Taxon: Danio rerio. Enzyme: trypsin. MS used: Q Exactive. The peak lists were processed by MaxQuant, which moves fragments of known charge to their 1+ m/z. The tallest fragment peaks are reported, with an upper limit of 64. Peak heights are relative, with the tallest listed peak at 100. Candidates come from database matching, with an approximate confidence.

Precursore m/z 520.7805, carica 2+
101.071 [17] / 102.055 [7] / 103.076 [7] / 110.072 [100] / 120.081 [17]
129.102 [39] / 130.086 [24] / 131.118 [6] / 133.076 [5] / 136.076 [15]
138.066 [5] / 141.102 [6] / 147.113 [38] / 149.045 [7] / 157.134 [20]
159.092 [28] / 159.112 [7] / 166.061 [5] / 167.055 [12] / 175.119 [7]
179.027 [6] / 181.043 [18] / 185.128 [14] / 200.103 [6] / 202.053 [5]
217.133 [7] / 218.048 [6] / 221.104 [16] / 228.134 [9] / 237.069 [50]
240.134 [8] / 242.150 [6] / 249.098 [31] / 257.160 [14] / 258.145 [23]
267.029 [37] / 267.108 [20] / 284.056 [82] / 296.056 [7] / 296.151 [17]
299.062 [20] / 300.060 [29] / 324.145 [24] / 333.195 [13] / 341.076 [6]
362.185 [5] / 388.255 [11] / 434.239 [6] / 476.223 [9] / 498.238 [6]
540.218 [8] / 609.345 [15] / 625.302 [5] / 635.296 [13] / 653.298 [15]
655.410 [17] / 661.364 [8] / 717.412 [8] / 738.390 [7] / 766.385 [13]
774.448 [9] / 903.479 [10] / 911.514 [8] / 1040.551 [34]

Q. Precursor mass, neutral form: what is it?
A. 1039.546 Da, from (m/z − 1.00728) × 2.

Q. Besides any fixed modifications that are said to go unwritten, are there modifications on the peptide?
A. No reportable modification.

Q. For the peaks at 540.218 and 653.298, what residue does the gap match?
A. The gap is 113.080, which matches leucine or isoleucine (L/I), residue mass 113.084.

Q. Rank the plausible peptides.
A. {"HWESILQK": "99%"}

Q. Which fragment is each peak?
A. immonium Q 101.071 | immonium E 102.055 | immonium H 110.072 | y1-H2O 129.102 | y1-NH3 130.086 | y1 147.113 | immonium W 159.092 | y2-H2O 257.160 | y2-NH3 258.145 | a2 296.151 | b2 324.145 | y3 388.255 | b4 540.218 | b5-H2O 635.296 | b5 653.298 | y6 717.412 | a6 738.390 | b6 766.385 | p 1040.551

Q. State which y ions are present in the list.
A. y1, y3 and y6.